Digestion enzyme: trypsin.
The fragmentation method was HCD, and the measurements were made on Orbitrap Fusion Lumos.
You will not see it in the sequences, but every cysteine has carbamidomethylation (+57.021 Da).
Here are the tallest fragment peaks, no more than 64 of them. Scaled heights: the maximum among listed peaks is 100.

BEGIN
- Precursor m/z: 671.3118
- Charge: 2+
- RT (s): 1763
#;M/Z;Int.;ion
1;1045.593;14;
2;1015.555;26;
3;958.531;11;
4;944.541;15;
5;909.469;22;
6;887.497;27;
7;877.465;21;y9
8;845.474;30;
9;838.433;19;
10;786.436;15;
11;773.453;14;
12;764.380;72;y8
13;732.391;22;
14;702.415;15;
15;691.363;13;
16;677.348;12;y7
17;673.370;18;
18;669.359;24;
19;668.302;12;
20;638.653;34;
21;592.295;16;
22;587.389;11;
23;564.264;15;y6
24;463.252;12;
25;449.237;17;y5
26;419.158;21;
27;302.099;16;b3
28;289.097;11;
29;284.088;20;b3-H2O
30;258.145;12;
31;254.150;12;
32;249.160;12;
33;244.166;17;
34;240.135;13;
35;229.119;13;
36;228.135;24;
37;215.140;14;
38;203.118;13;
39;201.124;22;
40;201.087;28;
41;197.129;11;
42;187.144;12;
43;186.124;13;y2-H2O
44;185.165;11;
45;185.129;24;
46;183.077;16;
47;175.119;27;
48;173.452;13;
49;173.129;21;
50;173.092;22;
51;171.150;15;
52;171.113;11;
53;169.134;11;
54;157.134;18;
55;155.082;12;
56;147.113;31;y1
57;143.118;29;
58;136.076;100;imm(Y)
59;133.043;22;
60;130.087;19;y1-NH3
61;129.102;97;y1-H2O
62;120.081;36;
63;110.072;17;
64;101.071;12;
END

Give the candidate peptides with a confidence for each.
EGDYISLDGSTGK
Conf.: 99%